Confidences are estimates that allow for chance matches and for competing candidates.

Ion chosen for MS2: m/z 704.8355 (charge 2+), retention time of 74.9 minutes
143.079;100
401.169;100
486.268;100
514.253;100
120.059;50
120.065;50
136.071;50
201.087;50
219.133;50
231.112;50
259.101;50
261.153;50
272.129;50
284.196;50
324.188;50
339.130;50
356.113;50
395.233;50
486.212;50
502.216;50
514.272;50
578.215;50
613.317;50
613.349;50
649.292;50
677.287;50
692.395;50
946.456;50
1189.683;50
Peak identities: 120.07 y_1+, 219.13 y_2+, 143.08 b_2+, 272.13 b_3+, 401.17 b_4+, 514.25 b_5+, 613.32 b_6+, 946.46 b_9+
Peptide: AAEELVFGEDEVT (secure)
Molecular formula: C61H93N13O25
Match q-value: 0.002
Source protein: AAA+ ATPase domain-containing protein (CHLRE_17g720050v5, A8J6C7)
Protein positions: 537-549
Cleavage: one end was not made by the enzyme

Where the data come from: Species sampled: Chlamydomonas reinhardtii. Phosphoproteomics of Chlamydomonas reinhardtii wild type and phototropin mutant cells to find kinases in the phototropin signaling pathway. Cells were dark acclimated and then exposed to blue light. Cleavage enzyme: trypsin. The mass spectrometer was TripleTOF 5600.